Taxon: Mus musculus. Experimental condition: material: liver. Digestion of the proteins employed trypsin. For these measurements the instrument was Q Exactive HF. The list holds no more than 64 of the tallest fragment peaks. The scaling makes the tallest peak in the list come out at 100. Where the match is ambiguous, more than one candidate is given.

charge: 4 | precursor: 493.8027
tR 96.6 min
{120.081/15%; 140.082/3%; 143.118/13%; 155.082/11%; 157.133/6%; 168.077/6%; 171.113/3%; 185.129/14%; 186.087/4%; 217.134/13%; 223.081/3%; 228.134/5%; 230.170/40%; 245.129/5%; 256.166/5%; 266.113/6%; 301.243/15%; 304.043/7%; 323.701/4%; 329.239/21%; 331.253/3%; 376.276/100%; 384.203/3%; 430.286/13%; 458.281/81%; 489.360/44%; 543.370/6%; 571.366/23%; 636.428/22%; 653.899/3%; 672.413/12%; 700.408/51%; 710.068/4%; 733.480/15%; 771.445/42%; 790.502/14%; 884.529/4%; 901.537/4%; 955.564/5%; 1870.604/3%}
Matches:
1. [TMT6plex]-VEIEAIAVQGPFIK[TMT6plex]: 99%
Mods: a TMT 6/10/11-plex tag on the N-terminus and a TMT 6/10/11-plex tag on K14
Calculated mass: 1971.1810 Da
Precursor mass error: +0.3 ppm
Share of listed intensity explained: 93%
Protein match: 2-iminobutanoate/2-iminopropanoate deaminase (Rida, P52760)
Residues: 121-134
Taxon: Mus musculus
Neutral mass: 1971.182 Da
Peak annotations: 120.081 -> imm. F | 143.118 -> int AV-CO | 155.082 -> int GP | 157.133 -> int AI-CO | 171.113 -> int AV | 185.129 -> int AI | 186.087 -> int QG | 217.134 -> int PF-CO | 228.134 -> int VQ | 230.170 -> tag ion | 245.129 -> int PF | 256.166 -> int AIA | 301.243 -> a1 | 329.239 -> b1 | 376.276 -> y1 | 430.286 -> a2 | 458.281 -> b2 | 489.360 -> y2 | 543.370 -> a3 | 571.366 -> b3 | 636.428 -> y3 | 672.413 -> a4 | 700.408 -> b4 | 733.480 -> y4 | 771.445 -> b5 | 790.502 -> y5 | 884.529 -> b6 | 901.537 -> y6-NH3 | 955.564 -> b7